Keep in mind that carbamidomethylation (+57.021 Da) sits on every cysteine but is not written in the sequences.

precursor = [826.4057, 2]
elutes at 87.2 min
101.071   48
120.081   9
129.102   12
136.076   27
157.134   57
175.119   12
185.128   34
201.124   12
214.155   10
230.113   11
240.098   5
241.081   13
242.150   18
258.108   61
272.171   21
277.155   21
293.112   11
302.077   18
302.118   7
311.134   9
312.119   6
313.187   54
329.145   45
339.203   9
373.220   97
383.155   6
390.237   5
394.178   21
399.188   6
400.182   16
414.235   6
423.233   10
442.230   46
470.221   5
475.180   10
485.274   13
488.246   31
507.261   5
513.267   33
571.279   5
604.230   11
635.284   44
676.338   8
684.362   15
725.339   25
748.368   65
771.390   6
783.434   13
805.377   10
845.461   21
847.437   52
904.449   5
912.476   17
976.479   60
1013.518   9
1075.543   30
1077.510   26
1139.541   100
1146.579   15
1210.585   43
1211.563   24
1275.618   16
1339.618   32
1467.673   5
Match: AIQEAYEVLM(+15.99)DPTR
How sure: 0.99
Formula: C71H114N18O25S
Theoretical neutral mass: 1650.7923 Da
Precursor mass error: +2.7 ppm
Matched intensity: 78%
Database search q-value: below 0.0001
Measured neutral mass: 1650.797 Da
Residues the ladder does not order: A1-I2, P12-T13
Explained peaks:
ion	m/z
imm. Q	101.071
imm. Y	136.076
a2	157.134
y1	175.119
b2	185.128
internal-IQ-CO	214.155
internal-QE-CO	230.113
internal-QE-H2O	240.098
internal-IQ	242.150
internal-QE	258.108
internal-YE	293.112
internal-QEA-H2O	311.134
b3	313.187
internal-QEA	329.145
y3	373.220
a4	414.235
b4	442.230
a5	485.274
y4	488.246
b5	513.267
y5	635.284
b6	676.338
y12-H2O^2+	725.339
y6	748.368
y7-CH4SO	783.434
b7	805.377
y7	847.437
b8	904.449
y8-CH4SO	912.476
y8	976.479
y9-CH4SO	1075.543
y9	1139.541
y10-CH4SO	1146.579
y10	1210.585
y11-CH4SO	1275.618
y11	1339.618
y12	1467.673

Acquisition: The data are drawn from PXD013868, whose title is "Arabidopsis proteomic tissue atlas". Taxon: Arabidopsis thaliana. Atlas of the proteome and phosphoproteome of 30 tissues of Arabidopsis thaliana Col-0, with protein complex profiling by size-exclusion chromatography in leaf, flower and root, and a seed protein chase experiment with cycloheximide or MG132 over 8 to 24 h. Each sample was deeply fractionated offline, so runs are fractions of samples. Sample conditions: strain: Columbia-0; genotype: wild type. The enzyme used for digestion was trypsin. Fragmentation: HCD; instrument: Q Exactive HF.